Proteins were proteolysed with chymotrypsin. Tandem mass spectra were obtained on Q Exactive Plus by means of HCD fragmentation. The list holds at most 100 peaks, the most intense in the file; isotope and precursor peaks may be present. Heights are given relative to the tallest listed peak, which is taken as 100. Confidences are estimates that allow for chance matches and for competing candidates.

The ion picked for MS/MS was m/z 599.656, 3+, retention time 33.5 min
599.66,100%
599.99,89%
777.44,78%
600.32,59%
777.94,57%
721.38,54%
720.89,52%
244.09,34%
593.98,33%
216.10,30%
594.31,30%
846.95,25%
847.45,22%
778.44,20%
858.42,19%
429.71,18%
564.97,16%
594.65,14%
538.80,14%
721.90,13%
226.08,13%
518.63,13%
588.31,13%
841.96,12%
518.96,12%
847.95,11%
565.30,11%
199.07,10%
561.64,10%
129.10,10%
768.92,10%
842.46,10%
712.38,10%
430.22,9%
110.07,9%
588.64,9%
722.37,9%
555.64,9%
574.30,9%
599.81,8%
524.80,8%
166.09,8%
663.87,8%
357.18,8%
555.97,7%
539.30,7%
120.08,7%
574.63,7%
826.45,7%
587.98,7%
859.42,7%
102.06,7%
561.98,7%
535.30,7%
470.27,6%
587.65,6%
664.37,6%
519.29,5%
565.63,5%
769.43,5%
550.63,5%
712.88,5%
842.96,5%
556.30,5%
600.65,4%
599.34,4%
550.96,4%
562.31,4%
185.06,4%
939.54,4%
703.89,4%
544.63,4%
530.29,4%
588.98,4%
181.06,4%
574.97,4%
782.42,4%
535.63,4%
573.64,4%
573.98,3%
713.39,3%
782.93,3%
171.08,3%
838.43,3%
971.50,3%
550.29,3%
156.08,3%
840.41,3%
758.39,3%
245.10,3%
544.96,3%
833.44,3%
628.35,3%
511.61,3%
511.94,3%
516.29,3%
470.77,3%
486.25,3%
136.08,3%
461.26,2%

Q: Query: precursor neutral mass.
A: 1795.946 Da, from (m/z − 1.00728) × 3.

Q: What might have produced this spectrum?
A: NEINARKIHGERNVF
Assignment confidence: 0.99
Not ruled out: none

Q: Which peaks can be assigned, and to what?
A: 166.09 = y1+; 535.30 = y4+; 858.42 = y7+; 429.71 = y7++; 971.50 = y8+; 486.25 = y8++; 628.35 = y10++; 663.87 = y11++; 720.89 = y12++; 777.44 = y13++; 518.63 = y13+++; 841.96 = y14++; 561.64 = y14+++; 244.09 = b2+; 357.18 = b3+; 826.45 = b7+; 939.54 = b8+; 470.27 = b8++; 538.80 = b9++; 840.41 = y7-H2O+; 712.38 = y12-NH3++; 768.92 = y13-NH3++; 833.44 = y14-NH3++; 226.08 = b2-H2O+; 461.26 = b8-H2O++; 530.29 = b9-NH3++; 758.39 = b13-NH3++; 216.10 = a2+; 593.98 = parent-NH3+++; 599.66 = parent+++; 102.06 = E immonium; 110.07 = H immonium; 120.08 = F immonium; 245.10 = b2+ isotope; 430.22 = y7++ isotope; 470.77 = b8++ isotope; 518.96 = y13+++ isotope; 519.29 = y13+++ 2nd isotope; 539.30 = b9++ isotope; 561.98 = y14+++ isotope; 562.31 = y14+++ 2nd isotope; 594.31 = parent-NH3+++ isotope; 594.65 = parent-NH3+++ 2nd isotope; 599.99 = parent+++ isotope; 600.32 = parent+++ 2nd isotope; 600.65 = parent+++ 3rd isotope; 664.37 = y11++ isotope; 712.88 = y12-NH3++ isotope; 713.39 = y12-NH3++ 2nd isotope; 769.43 = y13-NH3++ isotope; 777.94 = y13++ isotope; 778.44 = y13++ 2nd isotope; 842.46 = y14++ isotope; 842.96 = y14++ 2nd isotope; 859.42 = y7+ isotope